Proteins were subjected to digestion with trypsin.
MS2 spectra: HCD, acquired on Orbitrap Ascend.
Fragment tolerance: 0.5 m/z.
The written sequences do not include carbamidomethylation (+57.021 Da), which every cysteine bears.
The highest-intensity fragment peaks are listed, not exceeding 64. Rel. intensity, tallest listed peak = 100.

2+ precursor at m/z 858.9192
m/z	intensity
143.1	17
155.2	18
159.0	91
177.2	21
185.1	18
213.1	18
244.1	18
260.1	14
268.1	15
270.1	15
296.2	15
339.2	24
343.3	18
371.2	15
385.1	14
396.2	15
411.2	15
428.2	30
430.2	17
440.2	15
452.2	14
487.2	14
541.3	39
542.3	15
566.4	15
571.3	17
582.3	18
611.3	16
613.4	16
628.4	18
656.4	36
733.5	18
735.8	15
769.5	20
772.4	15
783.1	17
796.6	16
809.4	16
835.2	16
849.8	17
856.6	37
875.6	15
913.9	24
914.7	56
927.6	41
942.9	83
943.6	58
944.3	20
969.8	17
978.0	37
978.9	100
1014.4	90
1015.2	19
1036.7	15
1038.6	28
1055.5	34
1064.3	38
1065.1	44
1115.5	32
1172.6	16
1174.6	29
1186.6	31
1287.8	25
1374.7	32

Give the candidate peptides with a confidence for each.
VGWSTMQASLDLGTDK[+8.0142] 0.99

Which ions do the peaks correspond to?
m/z 159.0: imm W
m/z 927.6: y9
m/z 541.3: y5
m/z 856.6: y8
m/z 656.4: y6
m/z 1055.5: y10
m/z 1374.7: y13
m/z 1186.6: y11
m/z 428.2: y4
m/z 1038.6: y10-NH3
m/z 769.5: y7
m/z 343.3: b3
m/z 155.2: y1
m/z 849.8: precursor-H2O^2
m/z 430.2: b4
m/z 809.4: y15^2
m/z 542.3: y5 M+1
m/z 772.4: b7-H2O
m/z 371.2: y3
m/z 411.2: y4-NH3
m/z 270.1: y2